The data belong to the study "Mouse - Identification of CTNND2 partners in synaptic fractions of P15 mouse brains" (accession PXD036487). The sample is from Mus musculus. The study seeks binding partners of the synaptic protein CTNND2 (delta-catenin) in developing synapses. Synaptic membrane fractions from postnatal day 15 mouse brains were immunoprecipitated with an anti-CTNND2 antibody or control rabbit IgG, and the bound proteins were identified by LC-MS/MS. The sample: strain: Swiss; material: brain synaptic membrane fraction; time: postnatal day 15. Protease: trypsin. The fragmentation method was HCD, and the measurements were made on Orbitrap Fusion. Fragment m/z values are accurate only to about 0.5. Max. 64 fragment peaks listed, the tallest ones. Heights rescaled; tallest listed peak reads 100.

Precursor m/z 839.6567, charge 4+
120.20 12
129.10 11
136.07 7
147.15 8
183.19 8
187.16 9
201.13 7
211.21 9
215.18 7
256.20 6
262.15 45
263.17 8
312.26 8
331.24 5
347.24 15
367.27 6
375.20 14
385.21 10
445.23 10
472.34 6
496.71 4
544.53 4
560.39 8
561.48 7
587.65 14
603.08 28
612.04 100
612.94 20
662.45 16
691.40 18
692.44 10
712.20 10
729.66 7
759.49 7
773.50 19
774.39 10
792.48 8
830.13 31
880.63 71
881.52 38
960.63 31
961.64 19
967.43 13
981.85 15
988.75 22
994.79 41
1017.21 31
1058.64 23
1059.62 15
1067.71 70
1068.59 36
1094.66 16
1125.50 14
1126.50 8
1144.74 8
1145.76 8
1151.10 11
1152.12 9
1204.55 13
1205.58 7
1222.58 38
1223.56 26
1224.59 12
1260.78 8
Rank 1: GGFLPPEEIKERFDSNCITPGTEFMDNLAK
Match confidence: confident
Chemical formula: C148H227N37O48S2 | Mass error: +2.3 ppm | Bonds covered: 13 of 29 | Protein: 5'-3' exoribonuclease 2 (Xrn2, Q9DBR1) | Residues the ladder does not order: G1-F3, P6-C17, G21-T22, E23-F24, L28-A29
Peak annotations:
| m/z | ion |
|---|---|
| 120.20 | immonium F |
| 129.10 | y1-H2O |
| 147.15 | y1 |
| 201.13 | y2-NH3 |
| 262.15 | b3 |
| 331.24 | y3 |
| 347.24 | a4 |
| 375.20 | b4 |
| 445.23 | y4 |
| 472.34 | b5 |
| 560.39 | y5 |
| 612.04 | y11 2+ |
| 662.45 | y12 2+ |
| 691.40 | y6 |
| 692.44 | y6 isotope |
| 712.20 | b19 3+ |
| 960.63 | b17 2+ |
| 967.43 | y8 |
| 994.79 | y26 3+ |
| 1017.21 | b18 2+ |
| 1058.64 | b19-H2O 2+ |
| 1067.71 | b19 2+ |
| 1125.50 | y10 |
| 1126.50 | y10 isotope |
| 1204.55 | y11-H2O |
| 1222.58 | y11 |
| 1223.56 | y11 isotope |